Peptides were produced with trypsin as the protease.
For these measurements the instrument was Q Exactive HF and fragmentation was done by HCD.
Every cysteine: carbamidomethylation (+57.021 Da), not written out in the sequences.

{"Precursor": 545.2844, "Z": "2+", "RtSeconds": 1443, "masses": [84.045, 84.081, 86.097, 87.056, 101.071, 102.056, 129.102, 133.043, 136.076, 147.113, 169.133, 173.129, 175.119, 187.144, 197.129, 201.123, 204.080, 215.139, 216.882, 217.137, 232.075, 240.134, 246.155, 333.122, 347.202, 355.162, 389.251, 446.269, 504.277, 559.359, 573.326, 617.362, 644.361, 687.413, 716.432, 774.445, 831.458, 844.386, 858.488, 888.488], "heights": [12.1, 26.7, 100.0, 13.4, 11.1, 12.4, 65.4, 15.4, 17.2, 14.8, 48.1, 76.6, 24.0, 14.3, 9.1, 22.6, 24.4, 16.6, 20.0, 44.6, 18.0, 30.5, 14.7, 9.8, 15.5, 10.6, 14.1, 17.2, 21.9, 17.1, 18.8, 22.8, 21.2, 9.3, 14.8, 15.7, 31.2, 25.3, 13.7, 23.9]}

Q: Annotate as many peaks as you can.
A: 147.113: y1 +K; 573.326: y5; 644.361: y6 +A; 858.488: y8 +TI; 232.075: b2 +CA; 333.122: b3 +T; 129.102: y1-H2O; 133.043: a1; 204.080: a2; 84.081: Imm-K-NH3; 86.097: Imm-L/I

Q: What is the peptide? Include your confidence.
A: CATIAPTLDK
P(correct): 0.99
Likely interfering peptide: SLNSQLVTAR (2+, m/z 544.81): 175.119: y1; 201.123: b2; 246.155: y2; 347.202: y3; 446.269: y4; 559.359: y5; 687.413: y6; 774.445: y7; 888.488: y8